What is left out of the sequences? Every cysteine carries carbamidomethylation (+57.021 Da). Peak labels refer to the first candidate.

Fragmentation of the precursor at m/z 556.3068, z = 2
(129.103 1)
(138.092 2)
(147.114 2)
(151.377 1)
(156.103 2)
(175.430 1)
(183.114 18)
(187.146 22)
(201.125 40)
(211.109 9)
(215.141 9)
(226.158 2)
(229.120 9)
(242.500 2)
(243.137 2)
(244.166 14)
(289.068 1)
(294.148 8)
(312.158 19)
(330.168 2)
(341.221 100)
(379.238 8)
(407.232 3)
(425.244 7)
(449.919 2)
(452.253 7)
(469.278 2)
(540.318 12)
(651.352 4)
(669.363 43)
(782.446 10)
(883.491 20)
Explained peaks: y(1)-H2O = 129.103; y(1) = 147.114; internal-TI-CO = 187.146; a(2) = 201.125; b(2)-H2O = 211.109; internal-TI = 215.141; y(2)-H2O = 226.158; b(2) = 229.120; internal-IE = 243.137; y(2) = 244.166; b(3)-H2O = 312.158; b(3) = 330.168; y(3) = 341.221; b(4)-H2O = 425.244; y(4)-NH3 = 452.253; y(4) = 469.278; y(5) = 540.318; y(6)-H2O = 651.352; y(6) = 669.363; y(7) = 782.446; y(8) = 883.491
Call: Q(+0.98)VTIEAQPPK - 0.99
Calculated mass: 1110.5921 Da | Precursor error: +6.3 ppm | Intensity explained: 87% | Cleavages seen: 8 of 9 | Order taken from the database: Q1-V2

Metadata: This one is from Homo sapiens. Fragmentation type: HCD.